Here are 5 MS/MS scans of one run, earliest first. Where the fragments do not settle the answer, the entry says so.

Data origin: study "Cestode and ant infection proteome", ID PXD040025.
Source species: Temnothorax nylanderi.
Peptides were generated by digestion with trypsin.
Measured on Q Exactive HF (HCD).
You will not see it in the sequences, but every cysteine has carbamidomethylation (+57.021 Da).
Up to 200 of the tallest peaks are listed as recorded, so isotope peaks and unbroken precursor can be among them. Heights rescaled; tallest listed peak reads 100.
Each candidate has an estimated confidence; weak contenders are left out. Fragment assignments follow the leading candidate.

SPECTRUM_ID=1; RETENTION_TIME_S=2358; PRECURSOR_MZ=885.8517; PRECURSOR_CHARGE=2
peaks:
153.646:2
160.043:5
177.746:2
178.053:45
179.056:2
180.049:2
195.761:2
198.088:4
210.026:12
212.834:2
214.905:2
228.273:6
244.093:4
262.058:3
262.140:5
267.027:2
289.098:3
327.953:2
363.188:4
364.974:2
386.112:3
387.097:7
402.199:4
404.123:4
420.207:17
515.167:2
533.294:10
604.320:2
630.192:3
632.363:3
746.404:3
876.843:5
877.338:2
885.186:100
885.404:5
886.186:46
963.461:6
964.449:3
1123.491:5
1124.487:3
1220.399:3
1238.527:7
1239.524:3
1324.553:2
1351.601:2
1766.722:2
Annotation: 262.140 y2, 363.188 y3, 420.207 y4, 533.294 y5, 632.363 y6, 746.404 y7, 963.461 y9, 1123.491 y10, 1238.527 y11, 244.093 b2, 404.123 b3, 402.199 y4-H2O, 386.112 b3-H2O, 387.097 b3-NH3, 630.192 b5-NH3, 876.843 parent-NH3 2+, 289.098 int(CQ), 877.338 parent-NH3 2+ M+1, 1124.487 y10 M+1, 1239.524 y11 M+1
What it could be:
1. QDCQDCGCNVLGTDK via the M+1 peak (0.99)
Modifications: only the fixed ones
Measured neutral mass: 1769.689 Da (M+1 peak)

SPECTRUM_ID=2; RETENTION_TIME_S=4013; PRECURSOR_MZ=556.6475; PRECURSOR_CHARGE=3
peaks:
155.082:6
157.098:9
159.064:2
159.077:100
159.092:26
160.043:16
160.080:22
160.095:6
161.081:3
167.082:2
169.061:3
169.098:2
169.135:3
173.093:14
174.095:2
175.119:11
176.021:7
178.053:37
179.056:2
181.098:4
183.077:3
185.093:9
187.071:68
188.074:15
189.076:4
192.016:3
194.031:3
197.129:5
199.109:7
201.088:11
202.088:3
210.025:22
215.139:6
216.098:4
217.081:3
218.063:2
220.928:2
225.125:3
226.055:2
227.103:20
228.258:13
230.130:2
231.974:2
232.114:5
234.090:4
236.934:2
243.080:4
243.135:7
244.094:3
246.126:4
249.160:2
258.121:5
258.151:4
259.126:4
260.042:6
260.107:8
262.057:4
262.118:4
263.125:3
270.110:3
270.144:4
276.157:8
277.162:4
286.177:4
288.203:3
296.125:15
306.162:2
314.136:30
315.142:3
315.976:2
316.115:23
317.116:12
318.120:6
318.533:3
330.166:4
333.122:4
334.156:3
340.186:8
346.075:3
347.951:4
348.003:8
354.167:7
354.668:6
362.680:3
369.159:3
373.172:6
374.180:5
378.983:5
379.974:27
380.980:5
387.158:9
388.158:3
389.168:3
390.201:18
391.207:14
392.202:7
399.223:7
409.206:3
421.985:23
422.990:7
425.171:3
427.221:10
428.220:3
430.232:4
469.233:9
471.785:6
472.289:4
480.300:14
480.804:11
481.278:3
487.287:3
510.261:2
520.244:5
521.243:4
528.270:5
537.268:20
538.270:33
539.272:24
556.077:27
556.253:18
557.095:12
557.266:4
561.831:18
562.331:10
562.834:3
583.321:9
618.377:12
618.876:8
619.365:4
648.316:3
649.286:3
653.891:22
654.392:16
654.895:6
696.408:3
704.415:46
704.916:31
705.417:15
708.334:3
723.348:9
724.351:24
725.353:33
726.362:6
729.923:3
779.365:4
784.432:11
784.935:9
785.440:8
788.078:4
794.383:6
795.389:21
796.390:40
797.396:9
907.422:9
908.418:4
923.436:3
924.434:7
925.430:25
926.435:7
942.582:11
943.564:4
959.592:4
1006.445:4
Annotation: 175.119 y1, 959.592 y8, 480.300 y8 2+, 561.831 y9 2+, 618.377 y10 2+, 653.891 y11 2+, 704.415 y12 2+, 784.432 y13 2+, 260.107 b2, 708.334 b6, 471.785 y8-NH3 2+, 232.114 a2, 472.289 y8-NH3 2+ M+1, 480.804 y8 2+ M+1, 562.331 y9 2+ M+1, 562.834 y9 2+ M+2, 618.876 y10 2+ M+1, 654.392 y11 2+ M+1, 654.895 y11 2+ M+2, 704.916 y12 2+ M+1, 705.417 y12 2+ M+2, 784.935 y13 2+ M+1, 785.440 y13 2+ M+2
What it could be:
1. VCTALYPLLRPHAR via the M+1 peak (0.90)
Modifications: only the fixed ones
Measured neutral mass: 1666.921 Da (M+1 peak)

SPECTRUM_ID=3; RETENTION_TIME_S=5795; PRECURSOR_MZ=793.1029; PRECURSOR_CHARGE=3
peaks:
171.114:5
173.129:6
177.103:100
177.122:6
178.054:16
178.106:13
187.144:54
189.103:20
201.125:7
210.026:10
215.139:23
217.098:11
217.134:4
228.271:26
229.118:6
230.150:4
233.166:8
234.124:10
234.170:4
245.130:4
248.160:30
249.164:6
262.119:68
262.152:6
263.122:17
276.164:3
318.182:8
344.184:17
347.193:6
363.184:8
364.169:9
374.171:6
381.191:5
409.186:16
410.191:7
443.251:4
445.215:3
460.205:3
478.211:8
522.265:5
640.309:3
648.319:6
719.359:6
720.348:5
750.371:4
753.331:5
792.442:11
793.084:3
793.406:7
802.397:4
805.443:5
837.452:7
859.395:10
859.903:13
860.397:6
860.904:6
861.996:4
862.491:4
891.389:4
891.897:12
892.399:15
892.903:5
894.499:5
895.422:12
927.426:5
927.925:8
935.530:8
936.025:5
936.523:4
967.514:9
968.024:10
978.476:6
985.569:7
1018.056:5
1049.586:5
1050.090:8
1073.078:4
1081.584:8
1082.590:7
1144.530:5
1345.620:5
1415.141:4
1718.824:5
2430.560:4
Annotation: 347.193 y3, 837.452 y15 2+, 967.514 y17 2+, 1081.584 y19 2+, 215.139 b2, 344.184 b3, 443.251 b4, 935.530 y17-CH4SO 2+, 1049.586 y19-CH4SO 2+, 1073.078 y19-NH3 2+, 187.144 a2, 936.025 y17-CH4SO 2+ M+1, 936.523 y17-CH4SO 2+ M+2, 968.024 y17 2+ M+1, 1050.090 y19-CH4SO 2+ M+1
What it could be:
1. TLEVFLLQDRPVVSSM[+15.9949]VVAEK via the M+1 peak (0.55)
Measured neutral mass: 2376.287 Da (M+1 peak)

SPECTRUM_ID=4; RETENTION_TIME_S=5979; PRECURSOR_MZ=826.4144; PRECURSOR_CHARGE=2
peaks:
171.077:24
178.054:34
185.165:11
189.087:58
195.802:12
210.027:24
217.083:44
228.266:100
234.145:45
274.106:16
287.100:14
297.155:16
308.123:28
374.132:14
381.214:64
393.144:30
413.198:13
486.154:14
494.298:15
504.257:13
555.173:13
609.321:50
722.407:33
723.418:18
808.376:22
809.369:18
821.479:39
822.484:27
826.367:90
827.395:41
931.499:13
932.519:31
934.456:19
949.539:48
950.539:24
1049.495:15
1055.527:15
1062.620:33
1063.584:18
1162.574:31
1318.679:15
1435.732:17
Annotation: 234.145 y2, 381.214 y3, 494.298 y4, 609.321 y5, 722.407 y6, 821.479 y7, 949.539 y8, 1062.620 y9, 1435.732 y13, 217.083 b2, 274.106 b3, 932.519 y8-NH3, 486.154 b5-NH3, 189.087 a2, 287.100 int(GDN), 374.132 int(GDNS), 822.484 y7 M+1, 950.539 y8 M+1
What it could be:
1. SEGDNSIQVIDIFSK (0.99)
Modifications: none
Measured neutral mass: 1650.814 Da

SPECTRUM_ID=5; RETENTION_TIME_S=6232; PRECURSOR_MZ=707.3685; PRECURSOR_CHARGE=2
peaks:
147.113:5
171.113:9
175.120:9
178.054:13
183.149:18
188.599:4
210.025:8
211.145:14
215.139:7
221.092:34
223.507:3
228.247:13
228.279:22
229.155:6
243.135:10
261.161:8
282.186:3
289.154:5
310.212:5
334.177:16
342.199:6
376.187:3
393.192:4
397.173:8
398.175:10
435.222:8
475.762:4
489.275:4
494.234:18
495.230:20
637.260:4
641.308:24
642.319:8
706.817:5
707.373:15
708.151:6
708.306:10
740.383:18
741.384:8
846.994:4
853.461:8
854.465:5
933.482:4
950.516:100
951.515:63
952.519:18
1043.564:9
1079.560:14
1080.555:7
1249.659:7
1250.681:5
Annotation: 175.120 y1, 393.192 y3, 641.308 y5, 740.383 y6, 853.461 y7, 950.516 y8, 475.762 y8 2+, 1079.560 y9, 1249.659 y11, 221.092 b2, 334.177 b3, 933.482 y8-NH3, 171.113 int(GL), 183.149 int(PL-CO), 211.145 int(PL), 215.139 int(LE-CO), 243.135 int(LE), 310.212 int(PLV), 741.384 y6 M+1, 854.465 y7 M+1, 951.515 y8 M+1, 952.519 y8 M+2, 1080.555 y9 M+1
What it could be:
1. YGLEPLVFTMSR via the M+1 peak (0.99)
Modifications: none
Measured neutral mass: 1412.722 Da (M+1 peak)